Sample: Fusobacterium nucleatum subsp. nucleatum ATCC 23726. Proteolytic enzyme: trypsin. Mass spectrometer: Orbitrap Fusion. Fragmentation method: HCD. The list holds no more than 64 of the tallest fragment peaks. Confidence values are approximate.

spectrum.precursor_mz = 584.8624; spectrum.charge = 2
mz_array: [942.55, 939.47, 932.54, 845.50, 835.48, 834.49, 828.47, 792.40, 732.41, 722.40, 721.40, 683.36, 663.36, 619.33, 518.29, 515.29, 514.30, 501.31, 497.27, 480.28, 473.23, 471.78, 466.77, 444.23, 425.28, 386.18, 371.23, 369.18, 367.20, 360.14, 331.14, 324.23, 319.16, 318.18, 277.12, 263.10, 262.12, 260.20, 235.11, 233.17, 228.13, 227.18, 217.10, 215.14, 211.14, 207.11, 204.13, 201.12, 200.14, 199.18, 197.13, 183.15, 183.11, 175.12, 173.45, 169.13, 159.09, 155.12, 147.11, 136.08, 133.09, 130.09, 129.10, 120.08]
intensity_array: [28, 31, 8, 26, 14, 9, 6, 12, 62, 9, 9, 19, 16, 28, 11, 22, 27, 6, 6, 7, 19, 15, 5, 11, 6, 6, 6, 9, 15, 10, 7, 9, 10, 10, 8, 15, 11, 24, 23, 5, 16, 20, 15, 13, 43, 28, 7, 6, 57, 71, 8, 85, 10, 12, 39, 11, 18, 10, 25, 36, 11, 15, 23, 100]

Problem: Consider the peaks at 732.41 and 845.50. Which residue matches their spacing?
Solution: The peaks are 113.09 apart, matching leucine or isoleucine (L/I) with residue mass 113.08.

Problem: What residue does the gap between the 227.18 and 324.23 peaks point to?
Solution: With a residue mass of 97.05, proline (P) matches the gap of 97.05.

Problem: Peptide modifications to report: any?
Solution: No reportable modification.

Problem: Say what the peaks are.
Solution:
147.11,y1
260.20,y2
518.29,y4
619.33,y5
732.41,y6
845.50,y7
942.55,y8
471.78,y8++
227.18,b2
324.23,b3
129.10,y1-H2O
130.09,y1-NH3
371.23,y3-H2O
828.47,y7-NH3
199.18,a2
360.14,TEE internal
425.28,PILT internal
473.23,LTEE internal
683.36,PILTEE internal

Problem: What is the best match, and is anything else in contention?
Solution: ILPILTEEIK, 99%

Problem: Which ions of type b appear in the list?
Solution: b2 and b3.

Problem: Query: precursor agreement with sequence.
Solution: The m/z calculates to 584.8630, so the error is -1.1 ppm.

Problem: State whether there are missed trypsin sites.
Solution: It has none.

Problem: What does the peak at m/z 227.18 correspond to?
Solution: The peak at m/z 227.18 belongs to b2, i.e. the first 2 residues (IL), charge 1+.